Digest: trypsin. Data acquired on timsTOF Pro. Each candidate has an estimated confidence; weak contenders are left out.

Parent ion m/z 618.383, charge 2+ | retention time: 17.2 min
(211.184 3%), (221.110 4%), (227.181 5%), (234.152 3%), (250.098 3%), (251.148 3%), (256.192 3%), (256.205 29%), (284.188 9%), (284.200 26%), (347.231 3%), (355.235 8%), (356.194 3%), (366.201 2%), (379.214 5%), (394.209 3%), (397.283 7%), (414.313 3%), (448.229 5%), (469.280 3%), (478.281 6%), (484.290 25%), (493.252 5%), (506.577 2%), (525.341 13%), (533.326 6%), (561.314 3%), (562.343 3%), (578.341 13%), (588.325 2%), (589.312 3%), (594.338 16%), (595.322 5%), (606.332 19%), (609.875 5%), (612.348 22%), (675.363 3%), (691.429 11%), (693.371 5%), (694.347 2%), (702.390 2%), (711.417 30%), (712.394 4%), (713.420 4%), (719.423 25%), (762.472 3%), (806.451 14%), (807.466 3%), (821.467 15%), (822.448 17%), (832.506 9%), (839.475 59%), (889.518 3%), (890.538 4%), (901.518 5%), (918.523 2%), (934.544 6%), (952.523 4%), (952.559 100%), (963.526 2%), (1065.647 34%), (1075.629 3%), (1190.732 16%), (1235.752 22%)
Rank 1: (+57.02)-LLLQVQHISK
Est. probability: 0.90
Mods: carbamidomethylation on the N-terminus
Molecular formula: C56H98N16O15
Bond coverage: 7 of 9
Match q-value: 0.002
Measured neutral mass: 1234.751 Da
Residues whose order the peaks leave open: I8-K10
Peak labels: 256.205 is a2, 284.200 is b2, 347.231 is y3, 355.235 is int. LLQ, 356.194 is int. QVQ, 397.283 is b3, 469.280 is int. LQVQ, 478.281 is int. VQHI, 484.290 is y4, 493.252 is int. QVQH, 525.341 is b4, 533.326 is y9++, 594.338 is y5-H2O, 595.322 is y5-NH3, 612.348 is y5, 711.417 is y6, 821.467 is y7-H2O, 822.448 is y7-NH3, 839.475 is y7, 934.544 is y8-H2O, 952.559 is y8, 1065.647 is y9, 1235.752 is precursor